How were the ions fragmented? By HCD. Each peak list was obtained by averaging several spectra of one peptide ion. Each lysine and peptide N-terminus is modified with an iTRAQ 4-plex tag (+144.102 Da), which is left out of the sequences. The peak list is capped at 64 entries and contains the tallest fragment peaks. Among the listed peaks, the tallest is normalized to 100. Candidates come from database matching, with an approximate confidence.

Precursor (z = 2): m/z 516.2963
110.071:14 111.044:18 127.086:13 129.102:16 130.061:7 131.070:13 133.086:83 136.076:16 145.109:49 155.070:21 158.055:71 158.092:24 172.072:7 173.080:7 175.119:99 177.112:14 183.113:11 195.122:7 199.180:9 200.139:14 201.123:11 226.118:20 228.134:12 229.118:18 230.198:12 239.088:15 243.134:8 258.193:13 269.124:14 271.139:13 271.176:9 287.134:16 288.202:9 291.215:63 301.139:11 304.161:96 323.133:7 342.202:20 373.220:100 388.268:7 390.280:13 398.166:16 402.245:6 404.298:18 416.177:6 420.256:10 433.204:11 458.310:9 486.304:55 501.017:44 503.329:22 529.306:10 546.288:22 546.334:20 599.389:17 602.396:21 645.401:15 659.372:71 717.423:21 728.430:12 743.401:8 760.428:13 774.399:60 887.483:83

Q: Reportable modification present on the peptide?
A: The answer is no.

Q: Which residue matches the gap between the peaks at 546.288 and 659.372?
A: With a residue mass of 113.084, leucine or isoleucine (L/I) matches the gap of 113.084.

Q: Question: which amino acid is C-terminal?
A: Arginine, i.e. R.

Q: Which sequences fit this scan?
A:
1. LDIIEER | 0.99

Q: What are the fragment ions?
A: tag ion at 145.109, y(1)-NH3 at 158.092, y(1) at 175.119, a(1) at 230.198, b(1) at 258.193, y(2)-NH3 at 287.134, y(2) at 304.161, internal DII at 342.202, b(2) at 373.220, y(3)-NH3 at 416.177, y(3) at 433.204, a(3) at 458.310, b(3) at 486.304, y(4) at 546.288, b(4) at 599.389, y(5) at 659.372, b(5) at 728.430, y(6) at 774.399

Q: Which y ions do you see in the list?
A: y1, y2, y3, y4, y5 and y6.

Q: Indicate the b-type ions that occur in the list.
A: b1, b2, b3, b4 and b5.